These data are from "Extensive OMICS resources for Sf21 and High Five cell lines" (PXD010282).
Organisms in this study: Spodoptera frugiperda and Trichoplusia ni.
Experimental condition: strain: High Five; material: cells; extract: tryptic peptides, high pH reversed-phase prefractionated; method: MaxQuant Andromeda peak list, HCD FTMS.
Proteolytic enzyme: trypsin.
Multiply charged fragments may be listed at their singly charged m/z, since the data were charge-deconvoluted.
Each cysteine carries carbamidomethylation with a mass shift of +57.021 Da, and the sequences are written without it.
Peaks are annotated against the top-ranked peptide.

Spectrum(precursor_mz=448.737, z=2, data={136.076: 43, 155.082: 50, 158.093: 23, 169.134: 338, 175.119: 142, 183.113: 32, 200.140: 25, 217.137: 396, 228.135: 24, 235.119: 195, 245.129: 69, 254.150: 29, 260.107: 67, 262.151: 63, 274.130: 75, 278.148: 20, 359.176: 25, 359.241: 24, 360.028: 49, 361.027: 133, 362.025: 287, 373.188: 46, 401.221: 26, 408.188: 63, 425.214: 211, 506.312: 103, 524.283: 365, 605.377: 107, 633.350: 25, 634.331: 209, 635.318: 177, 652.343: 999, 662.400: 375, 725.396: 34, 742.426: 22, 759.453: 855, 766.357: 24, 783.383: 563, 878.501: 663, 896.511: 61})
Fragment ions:
mz,ion
136.076,imm Y
158.093,y1-NH3
175.119,y1
200.140,internal-QV-CO
217.137,a2
228.135,internal-QV
245.129,b2
260.107,internal-MQ
262.151,y2
359.176,internal-MQV
373.188,b3
408.188,y3-NH3
425.214,y3
524.283,y4
634.331,y5-H2O
635.318,b5
652.343,y5
766.357,y6-NH3
783.383,y6
Sequence: IMQVYSR
Confidence: 0.99
Chemical formula: C39H65N11O11S
Calculated monoisotopic mass: 895.4586 Da
Observed mass: 895.459 Da
Order not fixed by the main ion series: none